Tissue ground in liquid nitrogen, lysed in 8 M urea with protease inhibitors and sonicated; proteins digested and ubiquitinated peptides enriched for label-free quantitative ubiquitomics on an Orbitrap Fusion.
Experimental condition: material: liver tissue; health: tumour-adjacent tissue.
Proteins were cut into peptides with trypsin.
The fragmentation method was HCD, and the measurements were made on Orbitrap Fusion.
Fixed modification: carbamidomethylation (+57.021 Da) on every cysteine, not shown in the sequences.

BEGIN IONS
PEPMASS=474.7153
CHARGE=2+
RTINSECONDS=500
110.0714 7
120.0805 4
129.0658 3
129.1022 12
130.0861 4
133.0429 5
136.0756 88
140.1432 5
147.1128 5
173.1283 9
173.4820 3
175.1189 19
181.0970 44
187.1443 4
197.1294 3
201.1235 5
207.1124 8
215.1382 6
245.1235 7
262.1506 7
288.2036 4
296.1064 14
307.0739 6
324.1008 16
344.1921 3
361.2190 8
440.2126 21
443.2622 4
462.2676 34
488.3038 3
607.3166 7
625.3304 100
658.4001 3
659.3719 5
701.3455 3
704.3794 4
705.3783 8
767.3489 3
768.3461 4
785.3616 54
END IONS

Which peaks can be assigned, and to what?
175.1189 y1 +R, 262.1506 y2 +S, 361.2190 y3 +V, 462.2676 y4 +T, 625.3304 y5 +Y, 785.3616 y6 +C, 324.1008 b2 +YC, 245.1235 y2-NH3, 344.1921 y3-NH3, 607.3166 y5-H2O, 767.3489 y6-H2O, 296.1064 a2, 173.1283 int TV-CO, 201.1235 int TV, 133.0429 immonium C(cam), 136.0756 immonium Y

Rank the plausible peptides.
YCYTVSR, almost certain